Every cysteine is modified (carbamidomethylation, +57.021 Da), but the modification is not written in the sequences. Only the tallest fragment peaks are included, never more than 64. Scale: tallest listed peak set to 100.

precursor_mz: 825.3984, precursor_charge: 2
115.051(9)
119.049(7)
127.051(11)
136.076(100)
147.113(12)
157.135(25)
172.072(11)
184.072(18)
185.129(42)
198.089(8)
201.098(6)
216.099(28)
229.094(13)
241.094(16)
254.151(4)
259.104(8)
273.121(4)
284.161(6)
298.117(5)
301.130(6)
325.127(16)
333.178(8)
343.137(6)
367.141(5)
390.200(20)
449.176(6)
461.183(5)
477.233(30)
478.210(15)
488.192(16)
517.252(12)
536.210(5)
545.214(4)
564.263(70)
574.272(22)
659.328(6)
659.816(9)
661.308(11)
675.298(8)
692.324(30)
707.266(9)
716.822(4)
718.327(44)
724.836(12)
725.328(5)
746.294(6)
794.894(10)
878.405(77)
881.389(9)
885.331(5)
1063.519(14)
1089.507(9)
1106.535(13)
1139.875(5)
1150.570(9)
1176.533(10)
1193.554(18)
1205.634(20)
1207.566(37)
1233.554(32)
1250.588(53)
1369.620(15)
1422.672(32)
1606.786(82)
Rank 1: LASQGSGK[Carbamyl]WQSSGGEK - 0.90
Mods: carbamylation on K8 | Molecular formula: C68H108N22O26 | Monoisotopic mass: 1648.7805 Da | Cleavages seen: 11 of 15 | Neutral mass: 1648.782 Da
Assigned peaks: 878.41: y8 | 564.26: y6 | 1250.59: y12 | 185.13: b2 | 1233.55: y12-NH3 | 477.23: y5 | 692.32: y7 | 216.10: int. SQ | 157.14: a2 | 390.20: y4 | 1193.55: y11 | 1106.54: y10 | 147.11: y1 | 724.84: y14-NH3 2+ | 1176.53: y11-NH3 | 1089.51: y10-NH3 | 115.05: int. GG | 675.30: y7-NH3 | 198.09: int. SQ-H2O | 333.18: y3 | 254.15: b3-H2O | 273.12: int. SQG

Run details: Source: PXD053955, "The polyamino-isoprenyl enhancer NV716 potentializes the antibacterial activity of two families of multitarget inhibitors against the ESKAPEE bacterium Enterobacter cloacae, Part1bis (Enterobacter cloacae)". The sample is from Enterobacter cloacae. Experimental condition: strain: ATCC 23355; material: cell lysate; extract: streptavidin enrichment of click-labelled proteins. Peptides were produced with trypsin as the protease. The measurements were made on Q Exactive Plus. The peak lists were processed by MaxQuant, which moves fragments of known charge to their 1+ m/z.